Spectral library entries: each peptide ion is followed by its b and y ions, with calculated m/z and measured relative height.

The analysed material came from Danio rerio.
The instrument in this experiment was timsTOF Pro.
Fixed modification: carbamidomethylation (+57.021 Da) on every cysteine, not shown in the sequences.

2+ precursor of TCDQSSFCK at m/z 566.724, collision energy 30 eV
262.086	78	b2
307.143	82	y2
377.113	47	b3
454.212	49	y3
505.171	9	b4
541.244	61	y4
592.203	11	b5
628.276	100	y5
679.235	67	b6
756.334	56	y6
826.304	29	b7
871.361	31	y7
1031.392	13	y8

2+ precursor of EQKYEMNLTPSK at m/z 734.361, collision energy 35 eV
234.145	7	y2
258.108	12	b2
331.198	100	y3
386.203	2	b3
432.245	38	y4
545.329	6	y5
549.267	11	b4
659.372	16	y6
678.309	4	b5
790.413	18	y7
809.350	2	b6
919.455	24	y8
923.393	1	b7
1036.477	6	b8
1082.519	18	y9
1137.525	2	b9
1210.614	3	y10
1321.609	1	b11

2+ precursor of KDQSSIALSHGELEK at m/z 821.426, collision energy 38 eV
276.155	61	y2
372.188	47	b3
389.239	81	y3
459.220	100	b4
518.282	43	y4
546.252	23	b5
575.304	23	y5
659.336	35	b6
712.362	41	y6
730.373	50	b7
799.394	68	y7
843.457	41	b8
912.479	52	y8
930.489	47	b9
983.516	15	y9
1067.548	35	b10
1096.600	30	y10
1183.632	10	y11
1270.664	10	y12

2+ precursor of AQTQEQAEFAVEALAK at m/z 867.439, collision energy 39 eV
218.150	46	y2
301.151	37	b3
331.234	45	y3
402.271	47	y4
429.209	52	b4
531.314	100	y5
558.252	69	b5
630.382	60	y6
686.310	36	b6
701.419	63	y7
757.348	58	b7
848.488	70	y8
886.390	63	b8
977.530	45	y9
1048.567	68	y10
1104.496	32	b10
1176.626	40	y11
1203.564	25	b11
1305.668	37	y12
1433.727	13	y13

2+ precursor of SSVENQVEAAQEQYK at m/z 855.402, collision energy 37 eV
274.140	28	b3
310.176	19	y2
403.182	18	b4
438.235	38	y3
517.225	41	b5
567.277	29	y4
645.284	100	b6
695.336	21	y5
744.352	35	b7
766.373	73	y6
837.410	20	y7
873.395	8	b8
944.432	8	b9
966.453	32	y8
1015.469	10	b10
1065.521	34	y9
1143.528	27	b11

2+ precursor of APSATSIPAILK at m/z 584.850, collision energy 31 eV
256.129	30	b3
260.197	100	y2
327.166	38	b4
373.281	71	y3
428.214	31	b5
444.318	30	y4
515.246	7	b6
541.371	97	y5
628.330	38	b7
654.455	50	y6
725.383	25	b8
741.487	31	y7
796.420	27	b9
842.535	66	y8
909.504	7	b10
913.572	15	y9
1000.604	33	y10